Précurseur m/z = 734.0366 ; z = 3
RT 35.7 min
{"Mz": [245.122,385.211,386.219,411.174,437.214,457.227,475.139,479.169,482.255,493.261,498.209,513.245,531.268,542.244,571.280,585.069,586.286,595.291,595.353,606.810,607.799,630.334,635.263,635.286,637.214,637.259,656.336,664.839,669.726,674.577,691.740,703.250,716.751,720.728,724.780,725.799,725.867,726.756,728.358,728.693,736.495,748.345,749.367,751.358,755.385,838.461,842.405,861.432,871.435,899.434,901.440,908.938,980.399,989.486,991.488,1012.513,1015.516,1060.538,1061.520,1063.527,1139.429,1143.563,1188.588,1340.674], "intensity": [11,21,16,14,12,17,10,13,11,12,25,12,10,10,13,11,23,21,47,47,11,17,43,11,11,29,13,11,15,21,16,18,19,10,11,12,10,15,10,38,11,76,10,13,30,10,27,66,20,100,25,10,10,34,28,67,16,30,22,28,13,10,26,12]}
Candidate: RVEPIC(cam)SGLQAQILHC(cam)YR, probability 99%
Calculated mass: 2199.1041 Da
Cleavages seen: 12 of 17
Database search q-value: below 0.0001
Assigned peaks:
mz,ion
385.211,b3
411.174,internal LHC(cam)
498.209,y3
586.286,y9-17^2
595.353,b5
635.263,y4
728.358,p-17^3
748.345,y5
755.385,b6
842.405,b7
861.432,y6
871.435,a8
899.434,b8
989.486,y7
1012.513,b9
1060.538,y8
1188.588,y9

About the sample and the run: Conditions of this sample: organism: Macaca fascicularis; material: sperm. The sample was digested using trypsin. Instrument of acquisition: timsTOF Pro.